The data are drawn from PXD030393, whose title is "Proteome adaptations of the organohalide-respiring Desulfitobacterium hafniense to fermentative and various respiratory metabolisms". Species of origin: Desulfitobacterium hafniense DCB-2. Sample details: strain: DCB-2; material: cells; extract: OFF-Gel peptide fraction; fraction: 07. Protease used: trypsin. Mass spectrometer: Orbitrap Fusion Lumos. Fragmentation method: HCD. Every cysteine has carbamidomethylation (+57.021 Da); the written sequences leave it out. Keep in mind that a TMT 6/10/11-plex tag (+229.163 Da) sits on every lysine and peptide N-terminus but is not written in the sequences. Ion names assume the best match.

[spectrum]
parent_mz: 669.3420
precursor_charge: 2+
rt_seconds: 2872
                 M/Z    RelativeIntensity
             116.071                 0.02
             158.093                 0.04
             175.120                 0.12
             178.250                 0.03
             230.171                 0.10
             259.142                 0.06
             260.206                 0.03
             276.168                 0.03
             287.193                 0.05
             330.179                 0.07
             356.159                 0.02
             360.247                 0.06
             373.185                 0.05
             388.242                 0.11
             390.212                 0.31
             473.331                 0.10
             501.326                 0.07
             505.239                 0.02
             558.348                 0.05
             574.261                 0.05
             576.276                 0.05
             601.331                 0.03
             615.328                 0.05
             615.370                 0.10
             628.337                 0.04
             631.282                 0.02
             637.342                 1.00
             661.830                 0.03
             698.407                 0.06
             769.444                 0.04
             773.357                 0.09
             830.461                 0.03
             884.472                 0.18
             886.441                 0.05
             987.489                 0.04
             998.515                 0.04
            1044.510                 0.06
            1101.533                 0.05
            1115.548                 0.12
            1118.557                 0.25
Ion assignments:
y1-17: 158.093
y1: 175.120
intact tag: 230.171
y2-17: 259.142
y2: 276.168
b1: 287.193
a2: 360.247
y3-17: 373.185
b2: 388.242
y3: 390.212
a3: 473.331
b3: 501.326
y4: 505.239
b4: 558.348
y5: 576.276
b5: 615.370
parent-64^2+: 637.342
b6-64: 698.407
b7-64: 769.444
y8-64: 773.357
b8-64: 884.472
y9-64: 886.441
y10-64: 987.489
b9-64: 998.515
b9-18: 1044.510
Assignment: GTIGGM(ox)ADNTR 99%
Elemental formula: C50[13C]4H93N16[15N]O20S
Monoisotopic mass: 1336.6608 Da
Precursor mass error: +6.5 ppm
Cleavages seen: 10 of 10
From protein: FAD-dependent pyridine nucleotide-disulphide oxidoreductase (Dhaf_0860, B8FX37)
Species: Desulfitobacterium hafniense
Neutral mass: 1336.669 Da